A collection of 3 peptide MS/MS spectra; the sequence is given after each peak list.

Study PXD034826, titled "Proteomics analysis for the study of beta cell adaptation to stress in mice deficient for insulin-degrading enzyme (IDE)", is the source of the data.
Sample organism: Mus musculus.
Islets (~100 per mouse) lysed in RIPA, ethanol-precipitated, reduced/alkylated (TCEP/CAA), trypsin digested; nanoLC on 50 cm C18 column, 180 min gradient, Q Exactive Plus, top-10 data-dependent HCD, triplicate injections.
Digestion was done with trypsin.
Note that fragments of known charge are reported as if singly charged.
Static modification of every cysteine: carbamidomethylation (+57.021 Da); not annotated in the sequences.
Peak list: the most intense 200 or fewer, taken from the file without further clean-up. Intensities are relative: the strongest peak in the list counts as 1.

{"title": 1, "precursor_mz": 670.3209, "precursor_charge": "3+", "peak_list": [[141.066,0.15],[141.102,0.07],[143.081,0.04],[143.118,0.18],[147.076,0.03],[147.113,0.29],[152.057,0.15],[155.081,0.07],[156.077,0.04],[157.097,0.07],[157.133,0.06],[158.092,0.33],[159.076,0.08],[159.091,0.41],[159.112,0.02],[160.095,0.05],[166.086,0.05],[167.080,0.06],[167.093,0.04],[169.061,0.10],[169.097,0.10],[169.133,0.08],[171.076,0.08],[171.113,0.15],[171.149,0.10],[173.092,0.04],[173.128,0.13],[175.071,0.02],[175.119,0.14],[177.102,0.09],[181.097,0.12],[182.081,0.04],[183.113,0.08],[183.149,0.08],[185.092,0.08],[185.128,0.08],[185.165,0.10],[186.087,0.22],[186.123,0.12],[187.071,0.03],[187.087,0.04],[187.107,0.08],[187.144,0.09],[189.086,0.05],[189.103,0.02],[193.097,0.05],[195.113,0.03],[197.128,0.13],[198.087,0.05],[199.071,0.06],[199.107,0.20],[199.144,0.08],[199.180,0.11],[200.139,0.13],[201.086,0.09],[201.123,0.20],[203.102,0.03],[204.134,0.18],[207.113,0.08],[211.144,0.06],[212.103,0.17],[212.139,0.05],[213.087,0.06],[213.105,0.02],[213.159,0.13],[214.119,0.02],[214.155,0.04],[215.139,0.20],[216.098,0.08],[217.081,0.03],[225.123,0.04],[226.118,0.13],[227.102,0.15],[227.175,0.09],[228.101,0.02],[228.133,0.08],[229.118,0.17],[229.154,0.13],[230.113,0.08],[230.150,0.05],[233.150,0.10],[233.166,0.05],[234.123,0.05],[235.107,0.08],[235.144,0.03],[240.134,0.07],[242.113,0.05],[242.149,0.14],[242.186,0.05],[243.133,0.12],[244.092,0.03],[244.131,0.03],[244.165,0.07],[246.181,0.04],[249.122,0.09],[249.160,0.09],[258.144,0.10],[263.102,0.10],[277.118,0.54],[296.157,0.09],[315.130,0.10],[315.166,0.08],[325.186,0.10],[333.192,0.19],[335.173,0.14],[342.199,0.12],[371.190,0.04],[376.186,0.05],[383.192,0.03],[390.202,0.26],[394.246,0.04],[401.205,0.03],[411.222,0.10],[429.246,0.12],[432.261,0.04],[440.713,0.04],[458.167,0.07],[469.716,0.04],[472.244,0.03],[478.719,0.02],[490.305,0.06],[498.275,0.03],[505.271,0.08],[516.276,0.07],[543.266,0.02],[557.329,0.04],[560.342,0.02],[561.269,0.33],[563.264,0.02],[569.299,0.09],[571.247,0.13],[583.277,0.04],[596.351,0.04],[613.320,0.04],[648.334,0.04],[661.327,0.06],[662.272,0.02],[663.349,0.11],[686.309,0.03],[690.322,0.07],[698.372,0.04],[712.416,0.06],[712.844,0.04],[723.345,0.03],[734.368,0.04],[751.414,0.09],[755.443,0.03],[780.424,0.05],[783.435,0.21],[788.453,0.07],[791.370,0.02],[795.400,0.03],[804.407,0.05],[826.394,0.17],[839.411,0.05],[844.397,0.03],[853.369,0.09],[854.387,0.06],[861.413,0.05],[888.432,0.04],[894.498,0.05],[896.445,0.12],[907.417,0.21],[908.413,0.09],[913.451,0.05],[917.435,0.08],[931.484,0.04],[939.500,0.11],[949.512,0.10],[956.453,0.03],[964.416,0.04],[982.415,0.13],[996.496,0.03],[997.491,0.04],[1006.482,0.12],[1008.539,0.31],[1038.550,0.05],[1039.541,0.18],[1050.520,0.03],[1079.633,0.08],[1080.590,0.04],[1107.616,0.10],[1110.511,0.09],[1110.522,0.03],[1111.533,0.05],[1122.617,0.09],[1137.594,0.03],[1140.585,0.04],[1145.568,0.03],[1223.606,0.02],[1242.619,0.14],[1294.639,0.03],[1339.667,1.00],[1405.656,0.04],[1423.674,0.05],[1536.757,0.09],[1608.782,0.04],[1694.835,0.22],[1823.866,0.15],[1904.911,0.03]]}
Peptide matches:
- NAESAIEALKEYEPEMGK (99%)
Matched intensity: 16%
Bonds covered: 13 of 17
Interpreted peaks: 158.092 (a(2)), 561.269 (y(5)), 147.113 (y(1)), 186.087 (b(2)), 1694.835 (y(15)), 204.134 (y(2)), 1823.866 (y(16)), 335.173 (y(3)), 982.415 (y(8)), 186.123 (y(2)-H2O), 169.061 (b(2)-NH3), 315.130 (b(3)), 1536.757 (y(13)), 853.369 (y(7)), 1110.511 (y(9)), 505.271 (b(10)-H2O²⁺), 187.107 (y(2)-NH3), 1423.674 (y(12)), 839.411 (y(15)-NH3²⁺), 804.407 (y(14)²⁺), 1405.656 (y(12)-H2O), 1294.639 (y(11)), 795.400 (y(14)-H2O²⁺)

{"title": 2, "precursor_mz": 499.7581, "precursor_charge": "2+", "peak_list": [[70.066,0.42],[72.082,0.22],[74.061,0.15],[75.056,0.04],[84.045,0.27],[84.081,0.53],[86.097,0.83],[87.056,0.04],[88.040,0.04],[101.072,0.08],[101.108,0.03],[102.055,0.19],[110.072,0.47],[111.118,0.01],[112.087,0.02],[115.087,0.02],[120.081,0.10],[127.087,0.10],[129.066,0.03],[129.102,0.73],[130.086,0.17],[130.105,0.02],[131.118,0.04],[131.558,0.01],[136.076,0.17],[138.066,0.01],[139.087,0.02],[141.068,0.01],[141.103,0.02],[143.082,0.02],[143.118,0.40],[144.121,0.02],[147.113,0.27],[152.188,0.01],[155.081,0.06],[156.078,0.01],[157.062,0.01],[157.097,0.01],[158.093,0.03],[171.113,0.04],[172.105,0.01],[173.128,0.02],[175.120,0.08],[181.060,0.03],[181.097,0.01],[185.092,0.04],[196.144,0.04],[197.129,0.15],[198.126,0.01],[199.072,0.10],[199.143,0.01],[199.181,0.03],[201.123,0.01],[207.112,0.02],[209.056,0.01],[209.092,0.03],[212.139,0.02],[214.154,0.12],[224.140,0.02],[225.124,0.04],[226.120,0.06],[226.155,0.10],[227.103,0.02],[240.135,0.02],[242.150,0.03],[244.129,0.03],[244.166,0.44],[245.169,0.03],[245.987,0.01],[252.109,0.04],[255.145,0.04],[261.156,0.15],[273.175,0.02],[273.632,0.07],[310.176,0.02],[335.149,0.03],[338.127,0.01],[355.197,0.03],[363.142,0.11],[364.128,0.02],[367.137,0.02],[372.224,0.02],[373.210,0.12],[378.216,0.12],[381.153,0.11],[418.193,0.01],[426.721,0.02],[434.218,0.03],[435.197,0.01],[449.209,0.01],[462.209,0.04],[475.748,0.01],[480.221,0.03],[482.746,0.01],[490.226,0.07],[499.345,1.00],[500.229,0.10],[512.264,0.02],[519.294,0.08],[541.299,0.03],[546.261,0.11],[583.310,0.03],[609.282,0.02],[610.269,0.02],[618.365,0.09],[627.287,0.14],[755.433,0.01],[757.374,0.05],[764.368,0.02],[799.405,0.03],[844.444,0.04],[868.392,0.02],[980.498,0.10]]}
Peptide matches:
- ENHVFQPK (99%)
Matched intensity: 48%
Bonds covered: 6 of 7
Interpreted peaks: 129.102 (y(1)-H2O), 84.081 (K-NH3 immonium), 110.072 (H immonium), 244.166 (y(2)), 70.066 (P immonium), 84.045 (E-H2O immonium), 147.113 (y(1)), 72.082 (V immonium), 102.055 (a(1)), 130.086 (y(1)-NH3), 627.287 (b(5)), 378.216 (y(6)²⁺), 381.153 (b(3)), 363.142 (b(3)-H2O), 226.155 (y(2)-H2O), 120.081 (F immonium), 618.365 (y(5)), 519.294 (y(4)), 101.072 (Q immonium), 87.056 (N immonium), 462.209 (b(4)-H2O), 480.221 (b(4)), 355.197 (y(3)-NH3), 101.108 (K immonium), 245.169 (y(2)+i), 364.128 (b(3)-NH3), 512.264 (internal HVFQ), 610.269 (b(5)-NH3), 609.282 (b(5)-H2O), 426.721 (y(7)-NH3²⁺), 130.105 (y(1)-H2O+i), 372.224 (y(3)), 418.193 (b(7)-NH3²⁺), 755.433 (y(6))

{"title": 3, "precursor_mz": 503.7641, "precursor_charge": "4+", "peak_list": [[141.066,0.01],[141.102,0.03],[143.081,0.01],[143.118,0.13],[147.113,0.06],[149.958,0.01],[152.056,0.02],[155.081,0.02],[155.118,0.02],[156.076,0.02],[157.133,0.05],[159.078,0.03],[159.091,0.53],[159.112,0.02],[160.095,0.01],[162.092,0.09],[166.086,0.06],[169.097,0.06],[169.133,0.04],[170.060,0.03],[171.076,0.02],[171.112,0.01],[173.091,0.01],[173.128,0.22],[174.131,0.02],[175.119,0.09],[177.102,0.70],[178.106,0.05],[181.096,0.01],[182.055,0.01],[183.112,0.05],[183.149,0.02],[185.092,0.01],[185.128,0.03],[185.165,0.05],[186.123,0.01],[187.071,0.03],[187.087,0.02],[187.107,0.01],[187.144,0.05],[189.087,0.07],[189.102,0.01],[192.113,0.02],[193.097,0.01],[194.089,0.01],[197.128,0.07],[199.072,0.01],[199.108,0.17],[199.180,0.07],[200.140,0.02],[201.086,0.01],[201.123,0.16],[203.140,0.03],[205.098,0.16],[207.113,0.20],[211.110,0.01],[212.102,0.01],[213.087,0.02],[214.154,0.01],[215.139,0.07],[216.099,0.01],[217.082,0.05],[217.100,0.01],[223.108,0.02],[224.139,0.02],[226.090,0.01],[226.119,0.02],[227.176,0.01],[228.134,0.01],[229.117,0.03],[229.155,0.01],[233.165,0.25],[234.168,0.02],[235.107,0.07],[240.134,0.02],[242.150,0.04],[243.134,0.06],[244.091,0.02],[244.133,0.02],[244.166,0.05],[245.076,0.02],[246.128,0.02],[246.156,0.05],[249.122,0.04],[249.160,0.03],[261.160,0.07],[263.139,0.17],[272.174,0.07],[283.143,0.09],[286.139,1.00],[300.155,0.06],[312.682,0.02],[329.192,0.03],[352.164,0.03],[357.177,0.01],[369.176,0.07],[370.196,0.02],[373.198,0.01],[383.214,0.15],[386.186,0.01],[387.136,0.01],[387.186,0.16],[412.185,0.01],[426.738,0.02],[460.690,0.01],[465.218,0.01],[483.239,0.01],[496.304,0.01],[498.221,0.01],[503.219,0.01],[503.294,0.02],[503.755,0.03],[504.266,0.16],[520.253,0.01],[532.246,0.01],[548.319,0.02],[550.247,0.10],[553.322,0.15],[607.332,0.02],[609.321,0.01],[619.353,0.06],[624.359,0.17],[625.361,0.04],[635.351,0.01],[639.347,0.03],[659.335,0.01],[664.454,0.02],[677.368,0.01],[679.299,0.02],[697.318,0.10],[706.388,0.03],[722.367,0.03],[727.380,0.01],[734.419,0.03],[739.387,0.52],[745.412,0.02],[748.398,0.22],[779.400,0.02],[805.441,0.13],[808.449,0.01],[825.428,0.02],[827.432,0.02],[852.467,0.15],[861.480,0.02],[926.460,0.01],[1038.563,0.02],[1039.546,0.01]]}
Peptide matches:
- FSTGGDKPAIWLDAGIHAR (99%)
Matched intensity: 27%
Bonds covered: 9 of 18
Interpreted peaks: 159.091 (W immonium), 739.387 (y(7)), 207.113 (a(2)), 624.359 (y(6)), 553.322 (y(5)), 383.214 (y(3)), 852.467 (y(8)), 175.119 (y(1)), 235.107 (b(2)), 300.155 (internal LDA), 246.156 (y(2)), 242.150 (internal AGI), 625.361 (y(6)+i), 722.367 (y(7)-NH3), 244.091 (internal DAG), 370.196 (y(7)²⁺), 312.682 (y(6)²⁺), 607.332 (y(6)-NH3), 426.738 (y(8)²⁺), 192.113 (y(3)²⁺), 357.177 (internal LDAG), 496.304 (y(4)), 217.100 (b(2)-H2O), 160.095 (W immonium+i), 216.099 (internal TGG)